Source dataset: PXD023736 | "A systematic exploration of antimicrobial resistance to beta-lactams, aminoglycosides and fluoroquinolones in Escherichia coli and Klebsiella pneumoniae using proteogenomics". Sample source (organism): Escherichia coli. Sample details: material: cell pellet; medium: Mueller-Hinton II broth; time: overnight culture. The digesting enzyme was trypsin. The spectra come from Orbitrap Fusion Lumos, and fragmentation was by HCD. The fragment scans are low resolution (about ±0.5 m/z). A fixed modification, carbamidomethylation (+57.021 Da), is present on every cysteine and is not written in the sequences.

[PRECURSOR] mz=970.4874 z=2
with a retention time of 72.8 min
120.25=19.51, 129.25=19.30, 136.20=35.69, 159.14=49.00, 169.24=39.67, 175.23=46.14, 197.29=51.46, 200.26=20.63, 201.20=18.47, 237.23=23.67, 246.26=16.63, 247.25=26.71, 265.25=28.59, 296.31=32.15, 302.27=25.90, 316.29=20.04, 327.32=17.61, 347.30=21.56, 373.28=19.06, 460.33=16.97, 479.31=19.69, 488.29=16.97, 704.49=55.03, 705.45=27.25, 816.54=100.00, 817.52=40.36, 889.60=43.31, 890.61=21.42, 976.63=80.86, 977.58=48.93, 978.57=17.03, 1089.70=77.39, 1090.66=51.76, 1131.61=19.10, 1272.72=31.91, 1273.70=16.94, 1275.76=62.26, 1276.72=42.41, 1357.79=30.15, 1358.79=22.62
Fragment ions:
  175.23 y1
  246.26 y2
  347.30 y3
  460.33 y4
  704.49 y6
  889.60 y8
  976.63 y9
  1089.70 y10
  1275.76 y11
  265.25 b2
  479.31 b4
  247.25 b2-H2O
  237.23 a2
  120.25 immonium F
  159.14 immonium W
  705.45 y6 isotope
  890.61 y8 isotope
  977.58 y9 isotope
  1090.66 y10 isotope
  1276.72 y11 isotope
Sequences that fit:
#1 YTVDWWLSGQPFLTAR 99%
Modified residues: none; Molecular formula: C93H130N22O24; Calculated mass: 1938.9628 Da; Matched intensity: 57%; Protein: Succinyl-diaminopimelate desuccinylase (dapE, Q8XBE0); Protein positions: 282-297; Protein's organism: Escherichia coli